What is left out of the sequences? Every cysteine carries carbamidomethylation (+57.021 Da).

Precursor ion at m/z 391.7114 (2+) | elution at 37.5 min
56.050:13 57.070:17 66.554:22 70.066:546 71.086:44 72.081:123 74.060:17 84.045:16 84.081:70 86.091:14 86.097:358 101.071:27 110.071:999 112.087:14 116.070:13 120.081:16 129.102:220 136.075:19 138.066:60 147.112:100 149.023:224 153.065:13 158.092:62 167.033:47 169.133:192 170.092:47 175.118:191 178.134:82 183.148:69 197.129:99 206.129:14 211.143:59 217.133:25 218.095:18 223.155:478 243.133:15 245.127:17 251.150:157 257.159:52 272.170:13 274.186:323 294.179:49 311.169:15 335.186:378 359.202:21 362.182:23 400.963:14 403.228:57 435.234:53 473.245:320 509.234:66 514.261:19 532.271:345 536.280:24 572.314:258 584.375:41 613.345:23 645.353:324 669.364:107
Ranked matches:
- HLQEGAK 60%
Identified fragments: y1+ 147.112, y5+ 532.271, y6+ 645.353, b2+ 251.150, y1-H2O+ 129.102, y3-H2O+ 257.159, y5-H2O+ 514.261, b3-NH3+ 362.182, a2+ 223.155, Imm-E-H2O 84.045, Imm-K-NH3 84.081, Imm-L/I 86.097, Imm-Q 101.071, Imm-H 110.071

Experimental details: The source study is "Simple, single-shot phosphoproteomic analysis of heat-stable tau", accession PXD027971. The study's record names Macaca mulatta and Rattus norvegicus. Sample details: material: dorsolateral prefrontal cortex; time: 19.5 years of age; age group: aged, low tau phosphorylation; extract: heat-stable fraction, total lysate (unenriched). Digestion of the proteins employed trypsin. The measurements were made on Q Exactive.